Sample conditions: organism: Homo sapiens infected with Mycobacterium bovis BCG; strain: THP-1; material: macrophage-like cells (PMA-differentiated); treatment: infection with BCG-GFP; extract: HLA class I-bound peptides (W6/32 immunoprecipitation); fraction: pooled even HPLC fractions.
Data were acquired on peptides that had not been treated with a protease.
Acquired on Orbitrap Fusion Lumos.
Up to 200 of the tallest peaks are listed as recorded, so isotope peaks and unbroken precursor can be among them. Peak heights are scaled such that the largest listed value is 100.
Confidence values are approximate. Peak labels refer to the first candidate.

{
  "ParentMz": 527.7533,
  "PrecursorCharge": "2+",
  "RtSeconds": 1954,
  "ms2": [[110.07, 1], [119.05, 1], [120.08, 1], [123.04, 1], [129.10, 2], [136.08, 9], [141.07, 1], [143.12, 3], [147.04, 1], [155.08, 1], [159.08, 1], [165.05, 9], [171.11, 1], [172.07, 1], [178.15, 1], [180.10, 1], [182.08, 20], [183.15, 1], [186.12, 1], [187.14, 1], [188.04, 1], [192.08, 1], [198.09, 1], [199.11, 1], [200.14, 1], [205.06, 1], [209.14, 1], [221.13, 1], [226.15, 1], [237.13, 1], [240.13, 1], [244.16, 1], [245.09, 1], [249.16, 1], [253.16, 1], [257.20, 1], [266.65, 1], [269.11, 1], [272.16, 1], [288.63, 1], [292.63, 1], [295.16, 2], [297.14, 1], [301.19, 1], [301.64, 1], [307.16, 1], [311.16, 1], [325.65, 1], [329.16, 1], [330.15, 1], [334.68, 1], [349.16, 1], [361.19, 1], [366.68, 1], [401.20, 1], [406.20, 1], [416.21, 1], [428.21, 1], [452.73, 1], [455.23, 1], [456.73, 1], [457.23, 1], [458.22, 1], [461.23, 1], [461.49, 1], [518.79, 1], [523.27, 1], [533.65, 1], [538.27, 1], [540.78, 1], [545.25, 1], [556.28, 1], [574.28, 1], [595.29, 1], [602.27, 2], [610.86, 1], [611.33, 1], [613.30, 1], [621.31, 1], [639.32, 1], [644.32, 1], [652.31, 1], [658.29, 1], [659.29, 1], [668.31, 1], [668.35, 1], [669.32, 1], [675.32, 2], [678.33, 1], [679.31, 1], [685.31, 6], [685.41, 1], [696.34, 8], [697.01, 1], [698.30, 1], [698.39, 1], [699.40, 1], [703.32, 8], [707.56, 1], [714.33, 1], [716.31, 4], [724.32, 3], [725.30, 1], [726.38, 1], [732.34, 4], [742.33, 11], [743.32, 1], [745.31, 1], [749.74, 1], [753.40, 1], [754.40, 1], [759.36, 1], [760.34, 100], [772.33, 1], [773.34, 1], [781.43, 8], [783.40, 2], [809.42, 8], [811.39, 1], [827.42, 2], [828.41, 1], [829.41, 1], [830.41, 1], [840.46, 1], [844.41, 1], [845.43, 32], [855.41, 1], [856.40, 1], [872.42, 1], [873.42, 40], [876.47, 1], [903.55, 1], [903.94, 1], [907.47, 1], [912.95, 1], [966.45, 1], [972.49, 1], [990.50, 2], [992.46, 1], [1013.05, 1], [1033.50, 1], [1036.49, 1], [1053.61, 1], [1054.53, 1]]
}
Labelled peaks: immonium Y 136.08, internal GT-H2O 141.07, internal GI-CO 143.12, internal GT 159.08, internal GI 171.11, y1 182.08, b2 245.09, internal TGI 272.16, b6-H2O^2+ 292.63, y2 295.16, b6^2+ 301.64, b3 401.20, b9-H2O^2+ 428.21, internal PRGSG 455.23, b4 458.22, b6-CH4SO 538.27, b5 545.25, internal PRGSGT 556.28, a6 574.28, b6 602.27, b7-CH4SO 639.32, a7 675.32, b7-H2O 685.31, b8-CH4SO 696.34, b7 703.32, a8 732.34, b8-H2O 742.33, b8 760.34, b9-CH4SO 809.42, a9 845.43, b9-H2O 855.41, b9 873.42, y9 907.47
Peptide call: M(ox)PRGSGTGIY
P(correct): 65%
Runners-up: C(cam)DRGLTGIY (25%)
More than one peptide fits the precursor and some of the fragments.
Observed mass: 1053.492 Da